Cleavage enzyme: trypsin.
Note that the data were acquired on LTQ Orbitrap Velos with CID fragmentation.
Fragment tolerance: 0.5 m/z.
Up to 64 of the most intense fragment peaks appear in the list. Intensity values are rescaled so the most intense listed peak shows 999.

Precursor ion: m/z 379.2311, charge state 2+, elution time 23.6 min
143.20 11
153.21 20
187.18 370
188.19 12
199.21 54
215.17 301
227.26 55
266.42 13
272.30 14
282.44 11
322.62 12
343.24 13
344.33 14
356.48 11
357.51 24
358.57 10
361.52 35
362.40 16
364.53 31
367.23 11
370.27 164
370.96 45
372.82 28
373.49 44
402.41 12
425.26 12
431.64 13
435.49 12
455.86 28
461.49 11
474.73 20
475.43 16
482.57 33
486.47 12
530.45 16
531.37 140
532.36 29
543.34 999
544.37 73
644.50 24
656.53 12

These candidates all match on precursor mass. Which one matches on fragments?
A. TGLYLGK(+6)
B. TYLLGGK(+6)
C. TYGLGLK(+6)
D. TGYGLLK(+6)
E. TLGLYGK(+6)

Answer E: TLGLYGK(+6).

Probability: 0.98
Peak identities:
m/z 543.34: y5
m/z 187.18: a2
m/z 215.17: b2
m/z 370.27: precursor-H2O++
m/z 531.37: b5-NH3
m/z 544.37: y5 13C
m/z 373.49: y3
m/z 532.36: b5-NH3 13C